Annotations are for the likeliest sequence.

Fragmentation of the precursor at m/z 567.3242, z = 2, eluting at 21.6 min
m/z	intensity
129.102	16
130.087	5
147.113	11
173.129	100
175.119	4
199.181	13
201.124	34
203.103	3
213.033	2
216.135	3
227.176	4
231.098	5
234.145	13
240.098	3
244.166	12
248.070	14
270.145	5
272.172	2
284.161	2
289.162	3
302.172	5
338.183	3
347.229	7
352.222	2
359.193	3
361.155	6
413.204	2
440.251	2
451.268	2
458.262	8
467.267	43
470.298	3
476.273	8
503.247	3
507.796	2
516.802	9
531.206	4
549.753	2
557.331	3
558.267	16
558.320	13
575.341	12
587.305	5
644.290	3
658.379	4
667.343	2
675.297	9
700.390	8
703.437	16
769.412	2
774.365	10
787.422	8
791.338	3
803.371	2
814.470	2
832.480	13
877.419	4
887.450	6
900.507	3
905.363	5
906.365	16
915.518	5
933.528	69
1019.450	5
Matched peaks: 173.129 a2 | 933.528 y8 | 467.267 y8²⁺ | 201.124 b2 | 703.437 y6 | 129.102 y1-H2O | 558.320 precursor-H2O²⁺ | 234.145 y2 | 832.480 y7 | 575.341 y5 | 147.113 y1 | 516.802 y9²⁺ | 787.422 b7 | 458.262 y4-H2O | 476.273 y4 | 347.229 y3 | 915.518 y8-H2O | 302.172 b3 | 130.087 y1-NH3 | 231.098 TE internal | 658.379 b6 | 203.103 TE-CO internal | 216.135 y2-H2O | 470.298 KVEL internal | 557.331 y5-H2O | 359.193 TEK internal | 900.507 b8 | 284.161 b3-H2O | 413.204 b4-H2O | 507.796 y9-H2O²⁺ | 814.470 y7-H2O | 769.412 b7-H2O | 352.222 y6²⁺
Likeliest peptide: TVTEKVELSK (0.99)
Mods: none | Mass error: -0.1 ppm | Matched intensity: 71% | Source protein: Large ribosomal subunit protein bL33 (rpmG, A0AA86AJM7) | Residues: 25-34 | Taxon: Sulfurospirillum multivorans | Precursor neutral mass: 1132.634 Da

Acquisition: Species listed for the study: Sulfurospirillum multivorans and Sulfurospirillum cavolei NBRC 109482. Recorded for this sample: material: cells; extract: crude extract, short SDS gel cleanup. Enzyme: trypsin. Run on Orbitrap Fusion, fragmented with HCD.